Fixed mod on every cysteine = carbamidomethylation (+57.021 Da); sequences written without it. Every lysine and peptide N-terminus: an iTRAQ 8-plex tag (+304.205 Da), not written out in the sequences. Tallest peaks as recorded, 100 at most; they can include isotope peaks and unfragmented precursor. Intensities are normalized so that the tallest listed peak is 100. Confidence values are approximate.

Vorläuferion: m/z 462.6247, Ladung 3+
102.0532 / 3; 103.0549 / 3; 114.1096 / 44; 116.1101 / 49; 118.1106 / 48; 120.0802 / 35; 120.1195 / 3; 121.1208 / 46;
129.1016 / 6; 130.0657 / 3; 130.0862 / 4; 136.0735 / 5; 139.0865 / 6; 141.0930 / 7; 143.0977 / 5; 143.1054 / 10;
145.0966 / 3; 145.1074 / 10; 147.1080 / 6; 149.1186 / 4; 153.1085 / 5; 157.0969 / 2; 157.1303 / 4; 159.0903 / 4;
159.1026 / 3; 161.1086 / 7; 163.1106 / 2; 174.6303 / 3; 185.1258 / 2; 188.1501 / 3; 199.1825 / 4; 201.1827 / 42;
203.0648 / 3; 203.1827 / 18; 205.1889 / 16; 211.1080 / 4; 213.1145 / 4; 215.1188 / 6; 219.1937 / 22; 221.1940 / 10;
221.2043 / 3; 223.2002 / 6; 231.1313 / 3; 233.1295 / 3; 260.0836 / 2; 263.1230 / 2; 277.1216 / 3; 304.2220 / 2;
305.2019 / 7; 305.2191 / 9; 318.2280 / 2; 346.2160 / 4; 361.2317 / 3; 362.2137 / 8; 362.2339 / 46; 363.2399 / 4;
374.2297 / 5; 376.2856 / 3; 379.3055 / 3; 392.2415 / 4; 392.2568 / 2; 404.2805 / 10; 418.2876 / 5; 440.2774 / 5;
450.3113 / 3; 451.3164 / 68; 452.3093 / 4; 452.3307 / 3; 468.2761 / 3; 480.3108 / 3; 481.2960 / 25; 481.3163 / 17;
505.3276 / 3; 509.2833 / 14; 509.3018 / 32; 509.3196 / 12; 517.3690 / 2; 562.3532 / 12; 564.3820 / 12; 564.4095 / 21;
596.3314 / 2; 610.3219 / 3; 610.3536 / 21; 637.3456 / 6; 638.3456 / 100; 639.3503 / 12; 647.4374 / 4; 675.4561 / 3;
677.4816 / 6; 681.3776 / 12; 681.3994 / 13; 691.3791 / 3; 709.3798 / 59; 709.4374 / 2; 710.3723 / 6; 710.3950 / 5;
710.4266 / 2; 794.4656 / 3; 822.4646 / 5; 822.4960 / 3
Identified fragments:
451.3164 → y_1
564.4095 → y_2
677.4816 → y_3
362.2339 → b_1
509.3018 → b_2
638.3456 → b_3
709.3798 → b_4
822.4646 → b_5
691.3791 → b_4-H2O
610.3536 → a_3
794.4656 → a_5
114.1096 → reporter
116.1101 → reporter
118.1106 → reporter
120.1195 → reporter
121.1208 → reporter
363.2399 → b_1 isotope
639.3503 → b_3 isotope
Match: GFEALLK - 0.99
Modified residues: only the fixed ones | Precursor error: -1.2 ppm | Cleavages seen: 6 of 6 | Source protein: Ran-GTPase activating protein 1 C-terminal domain-containing protein (RANGAP1, A0ABI8AEX2) | Protein positions: 165-171 | Residues whose order the peaks leave open: none

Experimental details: Source species: Felis catus. Sample conditions: time: 7 days post-infection. Proteins were cut into peptides with trypsin. Data were collected on TripleTOF 5600.